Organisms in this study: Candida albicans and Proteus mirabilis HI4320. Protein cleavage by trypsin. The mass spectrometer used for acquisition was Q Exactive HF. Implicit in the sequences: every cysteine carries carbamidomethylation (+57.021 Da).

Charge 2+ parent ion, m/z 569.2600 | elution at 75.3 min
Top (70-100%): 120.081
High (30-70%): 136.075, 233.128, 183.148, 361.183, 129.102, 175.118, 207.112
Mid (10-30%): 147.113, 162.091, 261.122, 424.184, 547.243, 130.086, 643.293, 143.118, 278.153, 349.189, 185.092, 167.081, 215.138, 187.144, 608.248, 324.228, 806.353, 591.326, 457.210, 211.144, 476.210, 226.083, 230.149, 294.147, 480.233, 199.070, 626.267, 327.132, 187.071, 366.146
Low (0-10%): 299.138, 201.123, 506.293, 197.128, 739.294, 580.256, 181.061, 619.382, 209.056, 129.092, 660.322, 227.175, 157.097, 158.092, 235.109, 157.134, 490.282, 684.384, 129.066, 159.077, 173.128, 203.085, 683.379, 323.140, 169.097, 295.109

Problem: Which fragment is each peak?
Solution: 147.11 (y1); 278.15 (y2); 349.19 (y3); 480.23 (y4); 643.29 (y5); 806.35 (y6); 235.11 (b2); 129.10 (y1-H2O); 130.09 (y1-NH3); 261.12 (y2-NH3); 626.27 (y5-NH3); 207.11 (a2); 366.15 (int(YMA)); 424.18 (int(PYY)); 120.08 (imm(F)); 136.08 (imm(Y))

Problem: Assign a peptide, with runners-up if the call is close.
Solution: FSPYYMAMK
P(correct): 99%
Runners-up: none

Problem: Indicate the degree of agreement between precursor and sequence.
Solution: theoretical_mz=569.2590; error=+1.7 ppm.